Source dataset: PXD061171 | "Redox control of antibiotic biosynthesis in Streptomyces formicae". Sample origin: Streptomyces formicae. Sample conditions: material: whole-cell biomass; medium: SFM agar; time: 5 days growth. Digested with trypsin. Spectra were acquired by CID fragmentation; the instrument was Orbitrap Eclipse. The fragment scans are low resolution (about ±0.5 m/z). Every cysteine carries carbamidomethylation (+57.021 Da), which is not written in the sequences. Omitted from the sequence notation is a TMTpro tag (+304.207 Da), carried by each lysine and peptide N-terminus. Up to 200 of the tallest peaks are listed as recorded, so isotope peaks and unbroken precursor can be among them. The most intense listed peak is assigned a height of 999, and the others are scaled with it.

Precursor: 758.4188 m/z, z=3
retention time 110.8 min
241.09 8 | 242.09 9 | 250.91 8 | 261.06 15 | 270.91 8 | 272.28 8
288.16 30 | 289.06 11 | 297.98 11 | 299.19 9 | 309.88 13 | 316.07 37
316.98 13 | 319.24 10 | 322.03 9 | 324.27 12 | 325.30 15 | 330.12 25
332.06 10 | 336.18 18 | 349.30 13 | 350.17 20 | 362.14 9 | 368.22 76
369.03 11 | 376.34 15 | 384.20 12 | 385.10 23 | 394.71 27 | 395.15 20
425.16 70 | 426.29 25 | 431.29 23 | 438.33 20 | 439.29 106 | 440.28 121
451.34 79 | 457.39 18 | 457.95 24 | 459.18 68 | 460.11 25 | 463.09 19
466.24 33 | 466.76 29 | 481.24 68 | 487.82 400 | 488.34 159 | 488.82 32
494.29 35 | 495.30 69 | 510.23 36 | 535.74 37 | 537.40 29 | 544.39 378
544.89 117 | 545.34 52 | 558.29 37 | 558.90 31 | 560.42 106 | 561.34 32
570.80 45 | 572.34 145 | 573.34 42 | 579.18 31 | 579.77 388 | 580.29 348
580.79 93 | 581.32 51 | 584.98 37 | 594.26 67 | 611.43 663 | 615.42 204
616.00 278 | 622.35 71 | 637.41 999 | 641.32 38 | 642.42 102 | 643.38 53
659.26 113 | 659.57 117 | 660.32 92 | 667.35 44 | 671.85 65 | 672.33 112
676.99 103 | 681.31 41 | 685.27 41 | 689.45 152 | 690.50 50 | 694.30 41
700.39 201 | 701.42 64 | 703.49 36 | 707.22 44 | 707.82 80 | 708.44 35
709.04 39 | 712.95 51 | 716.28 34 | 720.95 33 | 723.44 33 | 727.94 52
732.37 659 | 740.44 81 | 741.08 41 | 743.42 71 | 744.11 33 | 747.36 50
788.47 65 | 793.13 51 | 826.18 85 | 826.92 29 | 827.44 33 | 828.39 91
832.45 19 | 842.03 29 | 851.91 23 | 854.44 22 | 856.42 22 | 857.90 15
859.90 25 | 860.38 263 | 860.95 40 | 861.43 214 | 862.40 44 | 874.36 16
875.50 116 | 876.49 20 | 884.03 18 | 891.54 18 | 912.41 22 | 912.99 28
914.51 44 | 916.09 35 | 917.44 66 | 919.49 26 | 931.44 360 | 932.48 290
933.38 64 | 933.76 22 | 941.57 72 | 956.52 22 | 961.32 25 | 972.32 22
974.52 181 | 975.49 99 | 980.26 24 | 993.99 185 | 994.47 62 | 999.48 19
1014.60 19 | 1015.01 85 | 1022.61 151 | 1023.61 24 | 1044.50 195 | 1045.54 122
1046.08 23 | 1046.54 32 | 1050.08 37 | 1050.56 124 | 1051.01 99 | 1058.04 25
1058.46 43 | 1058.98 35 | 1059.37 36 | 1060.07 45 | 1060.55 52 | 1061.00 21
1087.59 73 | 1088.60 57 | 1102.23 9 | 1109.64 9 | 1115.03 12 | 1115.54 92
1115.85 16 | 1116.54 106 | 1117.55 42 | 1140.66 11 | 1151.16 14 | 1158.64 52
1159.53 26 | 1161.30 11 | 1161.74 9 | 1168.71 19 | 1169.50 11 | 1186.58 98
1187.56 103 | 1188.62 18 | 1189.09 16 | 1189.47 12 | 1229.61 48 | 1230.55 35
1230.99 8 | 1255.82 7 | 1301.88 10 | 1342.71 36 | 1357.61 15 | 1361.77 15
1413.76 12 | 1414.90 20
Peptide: AALVEEGLAALACGAFHIR, 0.99
PTMs: only the fixed ones; Formula: C95[13C]7H166N26[15N]2O28S; Precursor error: +1.0 ppm; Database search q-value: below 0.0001; Protein: Argininosuccinate synthase (argG, A0A291QN92); Species: Streptomyces formicae
Fragment assignments:
  288.16 y2
  425.16 y3
  572.34 y4
  700.39 y6
  860.38 y7
  931.44 y8
  1044.50 y9
  1115.54 y10
  558.29 y10²⁺
  1186.58 y11
  560.42 b3
  659.57 b4
  788.47 b5
  917.44 b6
  974.52 b7
  487.82 b7²⁺
  1087.59 b8
  544.39 b8²⁺
  1158.64 b9
  579.77 b9²⁺
  1229.61 b10
  615.42 b10²⁺
  1342.71 b11
  672.33 b11²⁺
  707.82 b12²⁺
  993.99 b17²⁺
  1050.56 b18²⁺
  956.52 b7-H2O
  426.29 y3 isotope
  561.34 b3 isotope
  573.34 y4 isotope
  701.42 y6 isotope
  975.49 b7 isotope
  1045.54 y9 isotope
  1088.60 b8 isotope
  1159.53 b9 isotope
  1230.55 b10 isotope